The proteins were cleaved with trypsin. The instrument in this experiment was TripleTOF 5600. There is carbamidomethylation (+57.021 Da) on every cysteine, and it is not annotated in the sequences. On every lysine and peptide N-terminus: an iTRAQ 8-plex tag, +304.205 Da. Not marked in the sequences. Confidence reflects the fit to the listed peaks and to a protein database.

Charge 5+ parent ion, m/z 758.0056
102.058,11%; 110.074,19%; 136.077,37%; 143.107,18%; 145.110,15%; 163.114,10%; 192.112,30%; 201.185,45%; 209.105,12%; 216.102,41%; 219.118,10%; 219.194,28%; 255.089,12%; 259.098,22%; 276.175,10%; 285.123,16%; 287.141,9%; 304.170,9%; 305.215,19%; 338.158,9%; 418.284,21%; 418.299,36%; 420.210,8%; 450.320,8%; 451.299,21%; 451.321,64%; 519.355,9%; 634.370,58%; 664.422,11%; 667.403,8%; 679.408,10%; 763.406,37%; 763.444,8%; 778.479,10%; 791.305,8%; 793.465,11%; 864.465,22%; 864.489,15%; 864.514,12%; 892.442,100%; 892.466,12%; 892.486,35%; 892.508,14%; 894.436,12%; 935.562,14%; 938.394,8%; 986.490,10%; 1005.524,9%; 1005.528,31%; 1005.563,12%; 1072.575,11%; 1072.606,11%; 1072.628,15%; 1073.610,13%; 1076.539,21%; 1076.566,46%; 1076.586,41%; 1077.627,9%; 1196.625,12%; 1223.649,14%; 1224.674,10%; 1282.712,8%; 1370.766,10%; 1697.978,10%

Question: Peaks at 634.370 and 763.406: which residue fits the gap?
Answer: The spacing comes out at 129.036. That corresponds to glutamate (E), residue mass 129.043.

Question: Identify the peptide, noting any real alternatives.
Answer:
#1 LTDEEIAFISQSATNYTNLAQVHAAENVK: 99%

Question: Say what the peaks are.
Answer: 136.08 is immonium Y; 305.22 is intact tag; 418.30 is b1; 451.32 is y1; 634.37 is b3; 664.42 is y3; 763.41 is b4; 793.47 is y4; 864.47 is a5; 864.51 is y5; 892.47 is b5; 935.56 is y6; 1005.53 is b6; 1072.61 is y7; 1073.61 is y7 M+1; 1076.59 is b7; 1223.65 is b8; 1282.71 is y9-NH3; 1370.77 is y10

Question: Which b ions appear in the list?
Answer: b1, b3, b4, b5, b6, b7 and b8.

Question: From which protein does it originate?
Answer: Gamma carbonic anhydrase 1 (Ahy_B06g086132, A0A444YWV3), residues 192 to 220.

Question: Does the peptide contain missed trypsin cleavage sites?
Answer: No missed cleavages.